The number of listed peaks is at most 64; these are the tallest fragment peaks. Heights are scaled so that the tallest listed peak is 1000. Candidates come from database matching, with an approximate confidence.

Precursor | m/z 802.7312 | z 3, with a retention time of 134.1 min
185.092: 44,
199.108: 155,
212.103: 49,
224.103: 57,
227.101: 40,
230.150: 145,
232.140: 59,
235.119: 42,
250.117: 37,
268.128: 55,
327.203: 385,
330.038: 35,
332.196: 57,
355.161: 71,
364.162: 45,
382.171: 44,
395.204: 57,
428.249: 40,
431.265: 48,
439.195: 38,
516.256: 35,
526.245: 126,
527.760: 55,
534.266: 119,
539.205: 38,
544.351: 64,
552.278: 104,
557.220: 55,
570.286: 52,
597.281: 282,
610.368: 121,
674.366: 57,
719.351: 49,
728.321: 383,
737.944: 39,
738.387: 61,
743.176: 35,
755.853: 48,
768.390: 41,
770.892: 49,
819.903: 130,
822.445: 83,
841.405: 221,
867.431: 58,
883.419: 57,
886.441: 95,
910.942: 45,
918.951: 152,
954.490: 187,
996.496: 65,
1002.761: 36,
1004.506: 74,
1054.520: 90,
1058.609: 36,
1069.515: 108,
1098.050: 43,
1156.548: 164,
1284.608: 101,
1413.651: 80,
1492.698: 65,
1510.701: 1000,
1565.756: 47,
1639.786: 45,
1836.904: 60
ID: GGPSTGLPTKPEQSDLLMAMYGR
Estimated confidence: near certain
PTMs: none | Elemental formula: C103H168N28O34S2 | Mass error: -0.1 ppm | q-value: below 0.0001 | Precursor neutral mass: 2405.172 Da
Assignments:
* 185.092 = int. PS
* 199.108 = int. PT
* 212.103 = b3
* 227.101 = int. PE
* 230.150 = int. TK
* 232.140 = y2
* 327.203 = int. PTK
* 355.161 = int. PEQ
* 382.171 = b5-H2O
* 395.204 = y3
* 439.195 = b6-H2O
* 526.245 = y4
* 552.278 = b7-H2O
* 557.220 = int. PEQSD
* 570.286 = b7
* 597.281 = y5
* 728.321 = y6
* 755.853 = y13++
* 768.390 = b9
* 819.903 = y14++
* 841.405 = y7
* 918.951 = y16++
* 954.490 = y8
* 1054.520 = y19++
* 1069.515 = y9
* 1098.050 = y20++
* 1156.548 = y10
* 1284.608 = y11
* 1413.651 = y12
* 1492.698 = y13-H2O
* 1510.701 = y13
* 1836.904 = y16

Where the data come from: This sample is of Chlorobaculum tepidum TLS origin. Sample details: material: whole cell lysate; time: 40 hours post incubation. Enzymatic digestion was performed using trypsin. Fragmentation mode: HCD.